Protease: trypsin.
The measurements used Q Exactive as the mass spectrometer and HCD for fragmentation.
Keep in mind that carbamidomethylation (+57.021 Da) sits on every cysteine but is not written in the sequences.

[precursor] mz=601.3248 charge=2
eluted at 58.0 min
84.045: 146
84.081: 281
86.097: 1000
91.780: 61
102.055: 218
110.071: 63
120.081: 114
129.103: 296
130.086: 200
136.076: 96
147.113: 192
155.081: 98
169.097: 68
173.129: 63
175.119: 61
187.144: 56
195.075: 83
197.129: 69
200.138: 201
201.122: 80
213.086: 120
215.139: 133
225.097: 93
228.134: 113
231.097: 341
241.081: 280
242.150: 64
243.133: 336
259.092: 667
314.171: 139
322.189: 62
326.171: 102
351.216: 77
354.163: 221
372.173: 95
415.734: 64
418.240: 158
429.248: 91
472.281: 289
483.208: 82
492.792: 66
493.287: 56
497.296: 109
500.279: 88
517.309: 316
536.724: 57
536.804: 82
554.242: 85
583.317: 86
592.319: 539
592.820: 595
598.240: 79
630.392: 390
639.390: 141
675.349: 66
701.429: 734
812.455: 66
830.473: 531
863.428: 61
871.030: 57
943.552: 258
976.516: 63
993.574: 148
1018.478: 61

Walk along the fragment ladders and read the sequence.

Precursor neutral mass is 1200.635 Da (m/z 601.3248, charge state 2+).

The y ladder begins at 19.018 (water plus a proton) and is read from the C-terminus:
y1 147.113: +128.095 = K
y3 418.240: +271.127 = a gap that fits D + R (order open)
y4 517.309: +99.069 = V
y5 630.392: +113.083 = L/I
y6 701.429: +71.037 = A
y7 830.473: +129.044 = E
y8 943.552: +113.079 = L/I
Difference between MH+ and the last y ion: 258.09 = a gap consistent with E + E

The b ions, taken from the N-terminus, build up from a proton (1.007):
b2 259.092: +258.085 = a gap consistent with E + E
b3 372.173: +113.081 = L/I

From these steps alone: [gap 258.085]LEALV[gap 271.127]K. Mass does not tell L from I, so L stands for either.

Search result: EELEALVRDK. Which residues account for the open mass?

258.085 Da is EE, whose residues add up to 258.085.
271.127 Da is RD, whose residues add up to 271.128.
Whole peptide: calculated 1200.635 Da, measured 1200.635.

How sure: secure, 99%
Peak assignments:
84.05: imm. E-18
84.08: imm. K-17
86.10: imm. L/I
102.06: a1
129.10: y1-18
130.09: y1-17
147.11: y1
215.14: internal EL-28
231.10: a2
241.08: b2-18
243.13: internal EL
259.09: b2
314.17: internal LEA
351.22: y6^2
354.16: b3-18
372.17: b3
415.73: y7^2
418.24: y3
472.28: y8^2
483.21: b4-18
500.28: y4-17
517.31: y4
536.80: y9^2
554.24: b5-18
592.32: prec-18^2
592.82: prec-17^2
630.39: y5
701.43: y6
812.46: y7-18
830.47: y7
943.55: y8